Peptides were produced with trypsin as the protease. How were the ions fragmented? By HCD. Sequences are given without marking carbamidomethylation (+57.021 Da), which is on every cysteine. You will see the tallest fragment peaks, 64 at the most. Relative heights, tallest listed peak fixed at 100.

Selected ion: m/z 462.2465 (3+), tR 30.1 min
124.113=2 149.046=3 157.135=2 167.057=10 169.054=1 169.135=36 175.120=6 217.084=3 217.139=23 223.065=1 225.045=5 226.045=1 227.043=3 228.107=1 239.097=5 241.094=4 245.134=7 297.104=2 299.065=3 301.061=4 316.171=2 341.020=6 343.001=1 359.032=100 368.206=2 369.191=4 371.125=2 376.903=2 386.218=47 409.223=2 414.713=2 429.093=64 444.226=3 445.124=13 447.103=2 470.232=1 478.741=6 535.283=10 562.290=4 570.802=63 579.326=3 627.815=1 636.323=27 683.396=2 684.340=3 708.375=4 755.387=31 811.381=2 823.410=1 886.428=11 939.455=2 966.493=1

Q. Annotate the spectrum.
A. y1 +R 175.120, y3 +PN 386.218, y7^2 414.713, y8^2 +Q 478.741, y9^2 +I 535.283, y10^2 +A 570.802, y11^2 +M 636.323, b2 +LM 245.134, b3 +A 316.171, y3-H2O 368.206, y3-NH3 369.191, y7-NH3 811.381, y8-NH3 939.455, y8-NH3^2 470.232, y10-NH3^2 562.290, y11-NH3^2 627.815, a2 217.139

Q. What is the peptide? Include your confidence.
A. LMAIQNGRDPNR (confidence 0.99)

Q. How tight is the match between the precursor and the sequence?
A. Using the theoretical m/z of 462.2420, one obtains an error of +9.8 ppm.